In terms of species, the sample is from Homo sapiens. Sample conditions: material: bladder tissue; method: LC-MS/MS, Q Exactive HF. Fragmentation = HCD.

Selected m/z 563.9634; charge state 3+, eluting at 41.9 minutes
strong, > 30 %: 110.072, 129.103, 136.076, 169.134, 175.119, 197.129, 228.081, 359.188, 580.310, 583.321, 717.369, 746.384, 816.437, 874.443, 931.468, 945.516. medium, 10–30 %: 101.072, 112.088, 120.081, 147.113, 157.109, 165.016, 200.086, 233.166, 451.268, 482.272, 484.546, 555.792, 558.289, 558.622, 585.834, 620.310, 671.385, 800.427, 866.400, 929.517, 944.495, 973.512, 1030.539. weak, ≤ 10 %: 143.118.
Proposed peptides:
1) RPVETYQVHEYLR (99%)
Chemical formula: C76H116N22O22
Precursor mass error: +2.9 ppm
Share of listed intensity explained: 75%
Cleavages seen: 8 of 12
From protein: Serine/threonine-protein phosphatase 2A 55 kDa regulatory subunit B alpha isoform (PPP2R2A, P63151)
Location: 318-330
Protein's organism: Homo sapiens
Observed mass: 1688.868 Da
Residues whose order the peaks leave open: R1-E4, Y11-L12
Annotated peaks: 101.072 -> imm(Q), 110.072 -> imm(H), 112.088 -> imm(R-17), 136.076 -> imm(Y), 157.109 -> y1-18, 169.134 -> internal-PV-28, 175.119 -> y1, 197.129 -> internal-PV, 359.188 -> y5^2+, 451.268 -> y3, 482.272 -> b4, 555.792 -> b9^2+, 558.289 -> p-17^3+, 558.622 -> p-17^3+ isotope, 580.310 -> y4, 583.321 -> b5, 620.310 -> b10^2+, 717.369 -> y5, 746.384 -> b6, 816.437 -> y6, 874.443 -> b7, 944.495 -> y7, 945.516 -> a8, 973.512 -> b8